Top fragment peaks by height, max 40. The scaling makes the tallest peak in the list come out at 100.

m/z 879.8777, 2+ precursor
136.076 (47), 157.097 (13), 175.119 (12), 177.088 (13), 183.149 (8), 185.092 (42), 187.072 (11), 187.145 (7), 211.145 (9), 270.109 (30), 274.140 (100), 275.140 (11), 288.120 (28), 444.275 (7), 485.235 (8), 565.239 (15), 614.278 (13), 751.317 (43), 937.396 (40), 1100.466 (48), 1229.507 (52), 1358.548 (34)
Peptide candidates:
* GETLEEYWWC[Carbamidomethyl]TER, probability 99%
Mods: carbamidomethylation on C10
Molecular formula: C78H107N19O26S
Theoretical neutral mass: 1757.7355 Da
Mass error: +3.0 ppm
Share of listed intensity explained: 61%
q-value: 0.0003
From protein: Adenosylhomocysteinase (SHCRBa_028_G23_F_100, A0A059PZG0)
Location: 111-123
Precursor neutral mass: 1757.741 Da
Peak assignments:
136.076: imm Y
175.119: y1
187.072: b2
270.109: b3-H2O
288.120: b3
565.239: y4
751.317: y5
937.396: y6
1100.466: y7
1229.507: y8
1358.548: y9

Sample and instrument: The peptides come from proteins digested with trypsin. Instrument of acquisition: Q Exactive.